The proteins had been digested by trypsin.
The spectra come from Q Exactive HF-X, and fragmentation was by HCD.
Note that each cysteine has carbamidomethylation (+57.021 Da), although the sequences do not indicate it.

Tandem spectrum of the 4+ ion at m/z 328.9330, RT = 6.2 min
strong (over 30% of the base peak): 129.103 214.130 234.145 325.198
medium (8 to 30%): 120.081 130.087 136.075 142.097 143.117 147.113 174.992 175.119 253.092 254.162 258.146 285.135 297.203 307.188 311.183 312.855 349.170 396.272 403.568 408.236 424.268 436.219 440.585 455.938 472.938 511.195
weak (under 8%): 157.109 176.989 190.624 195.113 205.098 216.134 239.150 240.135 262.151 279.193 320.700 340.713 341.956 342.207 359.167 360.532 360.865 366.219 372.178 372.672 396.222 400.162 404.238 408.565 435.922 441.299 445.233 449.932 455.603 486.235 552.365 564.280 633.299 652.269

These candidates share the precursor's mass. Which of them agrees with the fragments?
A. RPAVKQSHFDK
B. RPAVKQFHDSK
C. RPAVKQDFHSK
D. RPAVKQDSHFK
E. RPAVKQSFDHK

The answer is B, RPAVKQFHDSK. b and y ions matched: 8 for A, 12 for B, 10 for C, 8 for D and 8 for E.

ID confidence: 0.99
Interpreted peaks:
- F immonium, 120.081
- y1-H2O, 129.103
- y1-NH3, 130.087
- y1, 147.113
- y2-H2O, 216.134
- y2, 234.145
- b2, 254.162
- a3, 297.203
- b3-H2O, 307.188
- b3, 325.198
- b6 2+, 340.713
- y3, 349.170
- b9 3+, 360.532
- b9 3+ iso1, 360.865
- y6-H2O 2+, 372.178
- y6-NH3 2+, 372.672
- a4, 396.272
- int FHD, 400.162
- b4, 424.268
- y7-H2O 2+, 436.219
- y7 2+, 445.233
- y4, 486.235
- b5, 552.365
- y5, 633.299